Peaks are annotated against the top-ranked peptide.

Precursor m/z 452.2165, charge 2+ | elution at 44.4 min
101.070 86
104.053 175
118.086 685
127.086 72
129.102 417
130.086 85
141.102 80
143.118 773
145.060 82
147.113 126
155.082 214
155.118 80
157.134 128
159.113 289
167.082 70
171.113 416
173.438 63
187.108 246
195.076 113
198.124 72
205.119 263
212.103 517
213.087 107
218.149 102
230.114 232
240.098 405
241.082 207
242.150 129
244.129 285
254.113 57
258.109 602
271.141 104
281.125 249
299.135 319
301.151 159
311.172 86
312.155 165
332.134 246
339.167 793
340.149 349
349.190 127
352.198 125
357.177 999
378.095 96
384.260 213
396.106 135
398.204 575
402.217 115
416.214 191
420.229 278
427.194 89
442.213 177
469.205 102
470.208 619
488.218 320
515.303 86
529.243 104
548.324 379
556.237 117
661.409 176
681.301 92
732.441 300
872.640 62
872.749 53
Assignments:
101.07	a1
104.05	immonium M
118.09	y1
127.09	PG-CO internal
145.06	GS internal
155.08	PG internal
187.11	y2-H2O
205.12	y2
212.10	PGG internal
230.11	a2
240.10	b2-H2O
241.08	b2-NH3
244.13	y3-H2O
258.11	b2
299.14	PGGS internal
301.15	y4-H2O
339.17	b3-H2O
340.15	b3-NH3
357.18	b3
398.20	y5-H2O
416.21	y5
470.21	b4-H2O
488.22	b4
529.24	y6-H2O
681.30	b7-H2O
Best candidate: QEVMPGGSV (confidence 0.99)
Modifications: none | Elemental formula: C37H62N10O14S | Calculated mass: 902.4168 Da | Precursor mass error: +1.9 ppm | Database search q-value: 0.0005 | Protein match: Receptor-type tyrosine-protein phosphatase F (PTPRF, P10586) | Precursor neutral mass: 902.418 Da

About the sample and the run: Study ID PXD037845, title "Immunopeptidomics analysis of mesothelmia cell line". The sample under study is from Homo sapiens. No protease was used to prepare these peptides. Data acquired on Orbitrap Fusion.